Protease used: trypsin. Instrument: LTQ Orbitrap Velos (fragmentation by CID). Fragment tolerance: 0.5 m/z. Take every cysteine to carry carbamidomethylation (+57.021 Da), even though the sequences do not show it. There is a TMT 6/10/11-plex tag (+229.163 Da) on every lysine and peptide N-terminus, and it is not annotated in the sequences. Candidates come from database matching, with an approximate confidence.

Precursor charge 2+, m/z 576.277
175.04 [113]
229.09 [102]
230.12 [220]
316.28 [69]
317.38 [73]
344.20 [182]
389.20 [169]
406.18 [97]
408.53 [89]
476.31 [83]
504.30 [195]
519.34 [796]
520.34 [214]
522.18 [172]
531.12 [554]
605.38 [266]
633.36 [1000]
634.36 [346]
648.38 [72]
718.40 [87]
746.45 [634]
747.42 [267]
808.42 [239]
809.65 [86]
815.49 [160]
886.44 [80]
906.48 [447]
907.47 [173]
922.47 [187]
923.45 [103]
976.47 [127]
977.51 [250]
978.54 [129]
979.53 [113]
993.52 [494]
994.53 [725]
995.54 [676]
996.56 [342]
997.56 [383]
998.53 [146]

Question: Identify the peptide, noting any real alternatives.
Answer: NCELCAR, probability 0.99

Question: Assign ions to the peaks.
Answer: 633.36 b3+, 519.34 y4+, 746.45 b4+, 906.48 b5+, 634.36 b3+ M+1, 747.42 b4+ M+1, 605.38 a3+, 977.51 b6+, 808.42 y6+, 520.34 y4+ M+1, 504.30 b2+, 344.20 b1+, 907.47 b5+ M+1, 389.20 y3-NH3+, 978.54 b6+ M+1, 175.04 y1+, 406.18 y3+, 718.40 a4+, 476.31 a2+, 648.38 y5+, 316.28 a1+

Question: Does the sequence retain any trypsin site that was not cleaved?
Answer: No missed sites.